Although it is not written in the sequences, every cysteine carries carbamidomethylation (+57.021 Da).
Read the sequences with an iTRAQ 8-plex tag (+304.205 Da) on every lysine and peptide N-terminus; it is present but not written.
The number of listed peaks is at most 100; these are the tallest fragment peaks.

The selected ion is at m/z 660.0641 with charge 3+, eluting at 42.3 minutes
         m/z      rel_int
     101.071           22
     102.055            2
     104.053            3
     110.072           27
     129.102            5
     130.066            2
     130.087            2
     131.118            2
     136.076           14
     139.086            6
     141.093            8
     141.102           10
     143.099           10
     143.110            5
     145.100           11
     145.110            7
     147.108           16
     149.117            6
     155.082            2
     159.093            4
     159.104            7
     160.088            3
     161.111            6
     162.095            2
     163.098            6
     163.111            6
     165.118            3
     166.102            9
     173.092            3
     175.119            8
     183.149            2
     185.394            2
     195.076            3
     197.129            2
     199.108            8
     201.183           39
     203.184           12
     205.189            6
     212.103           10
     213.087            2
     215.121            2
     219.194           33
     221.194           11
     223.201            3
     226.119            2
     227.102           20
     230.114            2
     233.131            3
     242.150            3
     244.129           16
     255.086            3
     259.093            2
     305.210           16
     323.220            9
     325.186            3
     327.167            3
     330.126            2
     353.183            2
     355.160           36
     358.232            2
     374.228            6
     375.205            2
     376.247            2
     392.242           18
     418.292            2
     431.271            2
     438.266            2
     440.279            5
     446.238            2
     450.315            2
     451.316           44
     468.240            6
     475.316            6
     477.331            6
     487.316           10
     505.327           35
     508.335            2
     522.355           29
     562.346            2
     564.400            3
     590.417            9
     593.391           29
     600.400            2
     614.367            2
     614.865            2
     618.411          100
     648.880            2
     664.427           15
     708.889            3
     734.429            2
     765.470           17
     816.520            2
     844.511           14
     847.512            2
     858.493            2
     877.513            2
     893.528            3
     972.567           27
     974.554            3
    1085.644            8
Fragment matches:
451.316 y1
522.355 y2
593.391 y3
664.427 y4
765.470 y5
893.528 y6
392.242 b1
505.327 b2
618.411 b3
844.511 b5
972.567 b6
1085.644 b7
438.266 y6-H2O++
487.316 b2-H2O
600.400 b3-H2O
477.331 a2
590.417 a3
155.082 internal TA-H2O
173.092 internal TA
199.108 internal PE-CO
212.103 internal QT-H2O
226.119 internal TAA-H2O
227.102 internal PE
230.114 internal QT
242.150 internal QL
244.129 internal TAA
355.160 internal PEQ
468.240 internal LPEQ
101.071 imm Q
102.055 imm E
305.210 intact tag
Best candidate: SLLPEQLQTAAAK
Confidence: 99%
Competing matches: n/a
Chemical formula: C74[13C]14H152N22[15N]2O26; Error: -0.8 ppm; Order not fixed by the main ion series: P4-E5

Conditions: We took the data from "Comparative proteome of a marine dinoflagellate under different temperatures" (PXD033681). Organism(s): Prorocentrum donghaiense. The study asks how temperature changes the proteome of the marine dinoflagellate Prorocentrum donghaiense. Cultures were acclimated semi-continuously at 19, 22, 25 and 28 °C, and two biological replicates per temperature were combined in one iTRAQ 8-plex set that was fractionated before LC-MS/MS. Trizol protein extraction, reduction/alkylation, trypsin digestion, C18 desalting, iTRAQ 8-plex labelling, high-pH reversed-phase fractionation, nano-LC-MS/MS on a Q Exactive. Sample conditions: material: cells; medium: K medium in filtered seawater (30 psu); itraq mix: 19, 22, 25 and 28 °C, two biological replicates each. Protease for the digest: trypsin. Instrument and fragmentation method: Q Exactive, HCD.